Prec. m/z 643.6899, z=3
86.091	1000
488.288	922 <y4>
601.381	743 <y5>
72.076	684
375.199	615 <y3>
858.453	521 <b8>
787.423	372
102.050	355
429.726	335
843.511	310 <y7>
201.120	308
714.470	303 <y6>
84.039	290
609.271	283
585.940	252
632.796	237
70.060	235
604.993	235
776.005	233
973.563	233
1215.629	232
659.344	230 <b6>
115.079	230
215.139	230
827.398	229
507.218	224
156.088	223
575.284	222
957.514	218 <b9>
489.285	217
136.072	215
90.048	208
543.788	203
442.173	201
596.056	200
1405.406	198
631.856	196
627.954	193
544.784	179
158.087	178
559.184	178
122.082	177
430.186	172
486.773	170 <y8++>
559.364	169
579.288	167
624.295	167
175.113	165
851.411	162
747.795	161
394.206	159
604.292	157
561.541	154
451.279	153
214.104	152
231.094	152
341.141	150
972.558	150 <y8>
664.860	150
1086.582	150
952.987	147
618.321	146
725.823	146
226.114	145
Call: LPAFTEQAVEEIILEAR
Confidence: good
Modifications: none
Calculated mass: 1928.0255 Da
Share of listed intensity explained: 25%
Backbone bonds with an ion: 8 of 16
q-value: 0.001
Protein match: Archaeal Lon protease (lonB, I3R2K5)
Residues: 396-412
Precursor neutral mass: 1928.048 Da
Stretches of unproven order: L1-E6, Q7-A8, E15-R17

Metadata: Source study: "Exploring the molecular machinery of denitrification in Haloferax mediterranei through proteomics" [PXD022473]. The sample analysed here came from Haloferax mediterranei ATCC 33500. The sample: strain: R-4 (ATCC 33500); material: membrane fraction (detergent micelles); genotype: wild type; treatment: anaerobic with 50 mM nitrate (denitrifying); time: 6 days anaerobic incubation; medium: 20% salt water with 0.5% yeast extract; extract: Triton X-100 solubilised membrane proteins; method: reversed-phase peptide LC, positive ESI QTOF, Auto MS/MS. Proteolysis was carried out with trypsin. Dissociation method: CID.